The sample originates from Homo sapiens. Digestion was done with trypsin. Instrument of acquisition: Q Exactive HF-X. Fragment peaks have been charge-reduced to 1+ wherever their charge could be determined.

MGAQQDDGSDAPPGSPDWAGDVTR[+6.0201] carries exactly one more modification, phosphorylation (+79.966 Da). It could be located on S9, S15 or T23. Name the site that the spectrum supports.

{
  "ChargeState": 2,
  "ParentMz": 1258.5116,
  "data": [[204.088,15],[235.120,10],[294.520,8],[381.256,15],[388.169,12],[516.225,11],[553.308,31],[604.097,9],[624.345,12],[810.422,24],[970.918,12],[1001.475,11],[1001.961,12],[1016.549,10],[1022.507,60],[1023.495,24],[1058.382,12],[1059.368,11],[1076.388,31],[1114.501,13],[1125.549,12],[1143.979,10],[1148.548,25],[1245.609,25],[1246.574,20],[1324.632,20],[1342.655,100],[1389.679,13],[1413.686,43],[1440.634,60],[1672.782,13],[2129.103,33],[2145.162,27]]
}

With the modification at S15, the peptide reads MGAQQDDGSDAPPGS[+79.9663]PDWAGDVTR[+6.0201]. b11 at 1076.388 and y13 at 1440.634 can be matched with the modification on S15, but not with it on S9. It is S15, and not T23, that fits y5 at 553.308, y7 at 810.422 and y9 at 1022.507.

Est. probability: 99%
Peak labels: 381.256: y3 | 553.308: y5 | 624.345: y6 | 810.422: y7 | 1022.507: y9 | 1440.634: y13 | 388.169: b4 | 516.225: b5 | 1076.388: b11 | 1148.548: y11-H3PO4 | 1245.609: y12-H3PO4 | 1342.655: y13-H3PO4 | 1413.686: y14-H3PO4 | 1672.782: y17-H3PO4 | 1058.382: b11-H2O | 1059.368: b11-NH3